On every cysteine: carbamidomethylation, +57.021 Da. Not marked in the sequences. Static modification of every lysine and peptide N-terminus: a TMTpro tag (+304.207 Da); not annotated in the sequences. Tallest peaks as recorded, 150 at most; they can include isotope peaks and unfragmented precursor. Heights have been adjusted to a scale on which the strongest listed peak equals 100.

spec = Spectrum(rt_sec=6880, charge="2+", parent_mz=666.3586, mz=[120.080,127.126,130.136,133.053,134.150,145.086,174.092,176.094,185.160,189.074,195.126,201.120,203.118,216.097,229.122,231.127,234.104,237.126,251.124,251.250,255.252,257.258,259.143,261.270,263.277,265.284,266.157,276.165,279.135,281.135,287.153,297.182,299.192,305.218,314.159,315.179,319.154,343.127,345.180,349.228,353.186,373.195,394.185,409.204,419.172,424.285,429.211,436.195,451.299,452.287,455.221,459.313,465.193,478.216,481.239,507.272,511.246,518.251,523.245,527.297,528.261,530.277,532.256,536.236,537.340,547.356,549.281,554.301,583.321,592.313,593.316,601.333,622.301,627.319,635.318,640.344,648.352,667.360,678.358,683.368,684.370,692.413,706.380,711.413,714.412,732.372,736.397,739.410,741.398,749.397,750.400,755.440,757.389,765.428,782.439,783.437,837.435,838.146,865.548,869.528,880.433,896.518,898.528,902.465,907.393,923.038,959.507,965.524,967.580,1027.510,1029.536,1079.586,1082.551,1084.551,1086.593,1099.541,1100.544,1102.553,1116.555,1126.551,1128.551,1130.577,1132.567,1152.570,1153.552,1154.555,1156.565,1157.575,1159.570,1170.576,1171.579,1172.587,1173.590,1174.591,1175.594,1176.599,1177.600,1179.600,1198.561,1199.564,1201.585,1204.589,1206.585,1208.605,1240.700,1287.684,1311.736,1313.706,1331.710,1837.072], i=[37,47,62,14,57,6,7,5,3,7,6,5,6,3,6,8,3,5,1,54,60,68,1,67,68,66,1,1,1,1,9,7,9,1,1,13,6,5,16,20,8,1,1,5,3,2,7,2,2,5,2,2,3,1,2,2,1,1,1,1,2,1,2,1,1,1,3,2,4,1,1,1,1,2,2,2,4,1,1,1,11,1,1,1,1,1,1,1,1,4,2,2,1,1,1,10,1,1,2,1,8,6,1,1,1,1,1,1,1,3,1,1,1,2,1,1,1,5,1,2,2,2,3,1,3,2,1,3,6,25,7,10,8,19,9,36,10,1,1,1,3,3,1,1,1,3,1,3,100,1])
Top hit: FMTVLCTR [fairly confident, 90%]
Chemical formula: C52[13C]7H99N13[15N]2O15S2 | Explained intensity: 32% | Bonds covered: 6 of 7 | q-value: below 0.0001 | Precursor neutral mass: 1330.703 Da | Residues the ladder does not order: T7-R8
Assignments:
y2 276.165
y3 436.195
y4 549.281
y5 648.352
y6 749.397
y7 880.433
b1 452.287
b2 583.321
b3 684.370
b4 783.437
b5 896.518
y2-NH3 259.143
y3-NH3 419.172
y4-NH3 532.256
y6-NH3 732.372
b4-H2O 765.428
a1 424.285
a4 755.440
prec 1331.710
Imm-F 120.080
reporter 127.126
reporter 130.136
reporter 134.150
y6 isotope 750.400

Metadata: The sample was prepared from Cricetulus griseus. Sample conditions: run type: fraction series; strain: CHO-K1 GS; material: cells; extract: tryptic peptides, high pH reversed-phase fraction; fraction: fraction 4. enzyme=trypsin. Data were collected on timsTOF Pro.